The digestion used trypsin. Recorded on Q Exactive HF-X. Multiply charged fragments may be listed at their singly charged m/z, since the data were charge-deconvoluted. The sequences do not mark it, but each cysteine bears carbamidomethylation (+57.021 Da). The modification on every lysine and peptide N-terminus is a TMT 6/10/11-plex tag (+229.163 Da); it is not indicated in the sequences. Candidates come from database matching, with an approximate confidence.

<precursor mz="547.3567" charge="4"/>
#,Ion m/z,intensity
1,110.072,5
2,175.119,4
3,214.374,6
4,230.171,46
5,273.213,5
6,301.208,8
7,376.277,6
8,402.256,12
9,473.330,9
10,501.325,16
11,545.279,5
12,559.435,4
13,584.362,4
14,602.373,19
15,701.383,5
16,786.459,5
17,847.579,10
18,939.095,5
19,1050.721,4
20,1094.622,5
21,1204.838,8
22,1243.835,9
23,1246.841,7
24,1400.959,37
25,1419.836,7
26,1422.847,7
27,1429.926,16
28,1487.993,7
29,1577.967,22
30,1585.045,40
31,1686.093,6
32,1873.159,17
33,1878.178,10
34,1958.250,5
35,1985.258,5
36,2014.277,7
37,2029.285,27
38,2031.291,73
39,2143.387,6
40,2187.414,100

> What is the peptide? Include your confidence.
ATVTPSPVKGKGK
Estimated probability: 99%

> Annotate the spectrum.
230.171 = cleaved tag | 273.213 = a1 | 301.208 = b1 | 376.277 = y1 | 402.256 = b2 | 473.330 = a3 | 501.325 = b3 | 584.362 = b4-H2O | 602.373 = b4 | 786.459 = b6 | 847.579 = y4 | 1204.838 = y5 | 1400.959 = y7 | 1487.993 = y8 | 1585.045 = y9 | 1686.093 = y10

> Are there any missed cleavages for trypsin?
Missed after K9 and K11; count 2.

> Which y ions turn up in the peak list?
y1, y4, y5, y7, y8, y9 and y10.

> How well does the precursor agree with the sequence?
A theoretical m/z of 547.3565 puts the error at +0.3 ppm.

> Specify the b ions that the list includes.
b1, b2, b3, b4 and b6.